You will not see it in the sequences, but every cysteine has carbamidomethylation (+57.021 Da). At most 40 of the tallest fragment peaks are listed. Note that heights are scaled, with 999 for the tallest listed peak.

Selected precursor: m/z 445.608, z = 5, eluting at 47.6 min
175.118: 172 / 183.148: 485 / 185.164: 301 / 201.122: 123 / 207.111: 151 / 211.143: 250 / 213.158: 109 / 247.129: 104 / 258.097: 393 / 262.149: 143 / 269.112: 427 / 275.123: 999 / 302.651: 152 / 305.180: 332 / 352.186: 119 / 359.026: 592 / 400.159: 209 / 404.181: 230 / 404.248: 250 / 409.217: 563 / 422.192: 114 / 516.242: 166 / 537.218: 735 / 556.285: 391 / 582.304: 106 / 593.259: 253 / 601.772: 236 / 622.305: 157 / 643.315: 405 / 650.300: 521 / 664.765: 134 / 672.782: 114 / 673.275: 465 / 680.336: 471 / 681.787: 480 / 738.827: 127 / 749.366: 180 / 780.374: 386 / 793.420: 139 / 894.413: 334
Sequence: HHFDLVICGNHNHSFFSR
Estimated probability: 99%
Close rivals: none in contention
Molecular formula: C99H138N32O26S
Monoisotopic mass: 2223.0181 Da
Bond coverage: 15 of 17
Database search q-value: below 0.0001
Order not shown by the fragments: G9-N10
What each peak is:
175.118: 172 (y1) / 183.148: 485 (n/a) / 185.164: 301 (LV-28 internal) / 201.122: 123 (n/a) / 207.111: 151 (n/a) / 211.143: 250 (n/a) / 213.158: 109 (LV internal) / 247.129: 104 (a2) / 258.097: 393 (n/a) / 262.149: 143 (y2) / 269.112: 427 (b4(2+)) / 275.123: 999 (b2) / 302.651: 152 (n/a) / 305.180: 332 (n/a) / 352.186: 119 (n/a) / 359.026: 592 (n/a) / 400.159: 209 (HFD internal) / 404.181: 230 (b3-18) / 404.248: 250 (n/a) / 409.217: 563 (y3) / 422.192: 114 (b3) / 516.242: 166 (y8(2+)) / 537.218: 735 (b4) / 556.285: 391 (y4) / 582.304: 106 (n/a) / 593.259: 253 (y10-17(2+)) / 601.772: 236 (y10(2+)) / 622.305: 157 (a5) / 643.315: 405 (y5) / 650.300: 521 (b5) / 664.765: 134 (n/a) / 672.782: 114 (y11-18(2+)) / 673.275: 465 (y11-17(2+)) / 680.336: 471 (n/a) / 681.787: 480 (y11(2+)) / 738.827: 127 (n/a) / 749.366: 180 (b6) / 780.374: 386 (y6) / 793.420: 139 (n/a) / 894.413: 334 (y7)

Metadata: Digestion was done with trypsin. The spectra come from Orbitrap Fusion Lumos, and fragmentation was by HCD.